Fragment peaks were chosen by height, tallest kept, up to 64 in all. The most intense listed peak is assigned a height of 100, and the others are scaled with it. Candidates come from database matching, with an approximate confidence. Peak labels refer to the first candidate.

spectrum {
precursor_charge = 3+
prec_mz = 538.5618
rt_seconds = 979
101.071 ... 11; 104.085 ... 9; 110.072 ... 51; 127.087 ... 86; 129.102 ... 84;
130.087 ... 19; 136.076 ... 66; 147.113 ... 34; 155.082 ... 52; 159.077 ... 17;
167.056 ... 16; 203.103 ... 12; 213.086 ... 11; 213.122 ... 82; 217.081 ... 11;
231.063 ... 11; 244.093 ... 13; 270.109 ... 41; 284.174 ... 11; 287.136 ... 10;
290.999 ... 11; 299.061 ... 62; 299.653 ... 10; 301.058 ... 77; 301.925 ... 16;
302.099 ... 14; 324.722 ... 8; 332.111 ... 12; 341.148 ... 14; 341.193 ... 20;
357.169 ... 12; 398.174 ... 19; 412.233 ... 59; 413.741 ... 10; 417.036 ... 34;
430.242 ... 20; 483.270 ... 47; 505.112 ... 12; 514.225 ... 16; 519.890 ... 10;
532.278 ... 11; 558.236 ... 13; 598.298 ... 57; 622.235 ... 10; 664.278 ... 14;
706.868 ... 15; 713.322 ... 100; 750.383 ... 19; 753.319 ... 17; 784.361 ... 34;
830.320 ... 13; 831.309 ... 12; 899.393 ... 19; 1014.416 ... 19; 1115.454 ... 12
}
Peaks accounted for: y1 +K at 147.11, y2 +H at 284.17, y3 +G at 341.19, y4 +A at 412.23, y5 +A at 483.27, y6 +D at 598.30, y6^2+ at 299.65, y7 +D at 713.32, y7^2+ at 357.17, y8 +A at 784.36, y9 +D at 899.39, y10 +D at 1014.42, y11 +T at 1115.45, y11^2+ at 558.24, b2 +GP at 155.08, b3 +D at 270.11, b4 +Q at 398.17, b8 at 830.32, y1-18 at 129.10, y1-17 at 130.09, y13-17^2+ at 664.28, a2 at 127.09, internal TT at 203.10, internal PD at 213.09, internal TD at 217.08, internal DD at 231.06, internal DQ at 244.09, internal DDA at 302.10, internal TDD at 332.11, internal PDQ at 341.15, imm. Q at 101.07, imm. H at 110.07
Ranking: {"GPDQTTDDADDAAGHK": 0.99}
Mods: none; Formula: C63H96N20O30; Calculated monoisotopic mass: 1612.6601 Da; Precursor mass error: +2.1 ppm; Matched intensity: 63%; Backbone bonds with an ion: 14 of 15; Protein: Regulatory-associated protein of mTOR (Rptor, Q8K4Q0); Precursor neutral mass: 1612.664 Da

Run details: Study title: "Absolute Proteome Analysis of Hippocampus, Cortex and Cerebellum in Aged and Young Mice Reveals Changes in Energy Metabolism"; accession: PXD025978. The sample under study is from Mus musculus. Sample conditions: strain: C57BL/10J; extract: SDS lysate, MED FASP LysC and trypsin digest. Proteolysis was carried out with trypsin. Which instrument and fragmentation? Q Exactive HF and HCD.